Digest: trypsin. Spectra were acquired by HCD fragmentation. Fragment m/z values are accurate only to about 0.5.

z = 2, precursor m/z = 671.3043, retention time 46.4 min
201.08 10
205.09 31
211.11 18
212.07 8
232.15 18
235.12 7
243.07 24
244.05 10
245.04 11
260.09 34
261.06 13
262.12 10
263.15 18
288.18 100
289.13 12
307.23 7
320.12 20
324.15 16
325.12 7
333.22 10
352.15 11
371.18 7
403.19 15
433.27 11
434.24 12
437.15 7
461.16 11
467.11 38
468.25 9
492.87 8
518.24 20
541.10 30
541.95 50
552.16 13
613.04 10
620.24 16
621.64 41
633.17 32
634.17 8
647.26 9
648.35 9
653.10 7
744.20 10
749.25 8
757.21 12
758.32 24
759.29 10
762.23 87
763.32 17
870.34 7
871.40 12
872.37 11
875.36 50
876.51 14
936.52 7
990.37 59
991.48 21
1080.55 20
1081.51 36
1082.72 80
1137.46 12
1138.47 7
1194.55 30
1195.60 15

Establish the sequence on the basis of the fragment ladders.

The uncharged mass of the precursor at m/z 671.3043 (2+) is 1340.594 Da.

y series, C-terminal residue first, counted from water plus a proton (19.018):
y2 288.18: +269.16 = a gap that fits L/I + R (order open)
y3 403.19: +115.01 = D
y4 518.24: +115.05 = D
y5 633.17: +114.93 = D
y6 762.23: +129.06 = E
y7 875.36: +113.13 = L/I
y8 990.37: +115.01 = D
y9 1137.46: +147.09 = F
y10 1194.55: +57.09 = G
Going from the last y ion to the whole peptide (MH+): 147.05 = F

Here is the b series, read from the N-terminus and starting from a proton (1.007):
b2 205.09: +204.08 = a gap that fits F + G, or G + M(+15.99) (order open)
b3 352.15: +147.06 = F
b4 467.11: +114.96 = D

So far the sequence reads FGFDLEDDD(269.16 Da), with masses in place of the unread parts. Read L as L or I.

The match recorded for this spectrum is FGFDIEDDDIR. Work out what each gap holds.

269.16: IR, 269.185 by calculation
Calculated mass 1340.588 Da; observed 1340.594 Da.

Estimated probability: 99%
Peaks accounted for: 205.09 = b2, 288.18 = y2, 324.15 = a3, 352.15 = b3, 403.19 = y3, 467.11 = b4, 468.25 = b4 isotope, 518.24 = y4, 633.17 = y5, 634.17 = y5 isotope, 762.23 = y6, 763.32 = y6 isotope, 875.36 = y7, 876.51 = y7 isotope, 990.37 = y8, 991.48 = y8 isotope, 1137.46 = y9, 1138.47 = y9 isotope, 1194.55 = y10, 1195.60 = y10 isotope